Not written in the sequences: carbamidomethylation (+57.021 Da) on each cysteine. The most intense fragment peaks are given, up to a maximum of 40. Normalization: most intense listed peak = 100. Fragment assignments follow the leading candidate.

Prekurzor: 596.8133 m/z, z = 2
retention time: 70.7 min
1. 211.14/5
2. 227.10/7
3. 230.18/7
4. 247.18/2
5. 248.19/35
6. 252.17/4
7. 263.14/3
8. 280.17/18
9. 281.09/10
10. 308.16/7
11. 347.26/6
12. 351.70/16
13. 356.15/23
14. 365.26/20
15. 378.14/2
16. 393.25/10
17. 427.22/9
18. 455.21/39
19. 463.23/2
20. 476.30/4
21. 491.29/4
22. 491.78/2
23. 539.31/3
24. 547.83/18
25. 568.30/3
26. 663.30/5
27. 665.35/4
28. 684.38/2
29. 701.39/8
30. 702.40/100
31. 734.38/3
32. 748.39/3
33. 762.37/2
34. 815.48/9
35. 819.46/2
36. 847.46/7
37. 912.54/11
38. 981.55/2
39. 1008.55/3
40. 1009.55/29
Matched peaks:
- 248.19: y2
- 347.26: y3
- 476.30: y4
- 702.40: y6
- 351.70: y6²⁺
- 815.48: y7
- 912.54: y8
- 281.09: b2
- 378.14: b3
- 230.18: y2-H2O
- 684.38: y6-H2O
- 981.55: y9-H3PO4
- 280.17: b3-H3PO4
- 393.25: b4-H3PO4
- 748.39: b7-H3PO4
- 847.46: b8-H3PO4
- 547.83: precursor-H3PO4²⁺
- 211.14: int(PI)
- 227.10: int(PE)
- 356.15: int(PEE)
- 455.21: int(PEEV)
- 665.35: int(PIPEEV)
First choice: LS(+79.97)PIPEEVPK(+4.03) - near certain
Molecular formula: C51H82[2H]4N11O19P
Theoretical neutral mass: 1191.6090 Da
Precursor mass error: +2.5 ppm
Source protein: Remodeling and spacing factor 1 (RSF1, Q96T23)
Position in protein: 603-612
Taxon: Homo sapiens
Observed mass: 1191.612 Da
Order not fixed by the main ion series: L1-S2, P5-E6, P9-K10

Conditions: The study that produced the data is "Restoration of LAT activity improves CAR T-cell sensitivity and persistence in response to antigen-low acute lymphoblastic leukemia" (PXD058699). Sample origin: Homo sapiens. Protease: trypsin. The peptide ions were fragmented by HCD; the mass spectrometer was Q Exactive HF-X.